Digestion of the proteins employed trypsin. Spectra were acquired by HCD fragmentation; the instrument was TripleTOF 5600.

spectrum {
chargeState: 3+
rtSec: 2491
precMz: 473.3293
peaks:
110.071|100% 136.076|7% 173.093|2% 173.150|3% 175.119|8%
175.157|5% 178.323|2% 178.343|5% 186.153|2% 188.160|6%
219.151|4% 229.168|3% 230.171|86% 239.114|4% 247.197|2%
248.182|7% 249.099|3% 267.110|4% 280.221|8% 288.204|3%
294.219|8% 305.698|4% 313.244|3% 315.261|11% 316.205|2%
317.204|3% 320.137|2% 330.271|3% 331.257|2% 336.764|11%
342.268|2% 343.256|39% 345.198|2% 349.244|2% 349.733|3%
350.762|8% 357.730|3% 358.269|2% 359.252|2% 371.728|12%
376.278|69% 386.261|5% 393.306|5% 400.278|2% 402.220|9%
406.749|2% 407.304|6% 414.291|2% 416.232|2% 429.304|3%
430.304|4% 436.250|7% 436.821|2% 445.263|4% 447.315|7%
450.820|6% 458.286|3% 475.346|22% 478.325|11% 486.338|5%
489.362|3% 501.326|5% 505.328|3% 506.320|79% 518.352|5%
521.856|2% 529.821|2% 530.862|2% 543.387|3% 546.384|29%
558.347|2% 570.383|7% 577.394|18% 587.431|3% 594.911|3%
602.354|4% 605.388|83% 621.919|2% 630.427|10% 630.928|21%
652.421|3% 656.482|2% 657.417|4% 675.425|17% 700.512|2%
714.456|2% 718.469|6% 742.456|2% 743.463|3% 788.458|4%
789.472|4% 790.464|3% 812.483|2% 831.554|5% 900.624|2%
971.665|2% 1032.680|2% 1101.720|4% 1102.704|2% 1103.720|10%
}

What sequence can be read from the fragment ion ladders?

The 3+ precursor at m/z 473.3293 corresponds to a neutral mass of 1416.966 Da.

y ions: C-terminus first, starting mass water plus a proton (19.018):
y1 376.278: +357.260 = K(+229.16)
y2 447.315: +71.037 = A
y3 518.352: +71.037 = A
y4 605.388: +87.036 = S
y5 718.469: +113.081 = L/I
y6 831.554: +113.085 = L/I
End of the y ladder to MH+: 586.42 = K(+229.16) with the terminal +229.16

b series | from N-terminus | start H+ (1.007):
b1 587.431: +586.424 = K(+229.16) with the terminal +229.16
b2 700.512: +113.081 = L/I
b4 900.624: +200.112 = a gap consistent with L/I + S, or T + V
b5 971.665: +71.041 = A
Last b ion to whole peptide (MH+, less water): 428.30 = a gap consistent with A + K(+229.16)

Record: peptide [+229.1629]-K[+229.1629]LLSAAK[+229.1629], matched; mass 1416.964 Da, calculated. These steps cannot tell L from I.

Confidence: 99%
Ion assignments: 230.171 (cleaved tag), 294.219 (b1++), 350.762 (b2++), 358.269 (y1-H2O), 359.252 (y1-NH3), 376.278 (y1), 407.304 (b3++), 429.304 (y2-H2O), 447.315 (y2), 450.820 (b4++), 486.338 (b5++), 501.326 (y3-NH3), 518.352 (y3), 521.856 (b6++), 587.431 (b1), 605.388 (y4), 700.512 (b2), 718.469 (y5), 831.554 (y6), 900.624 (b4), 971.665 (b5)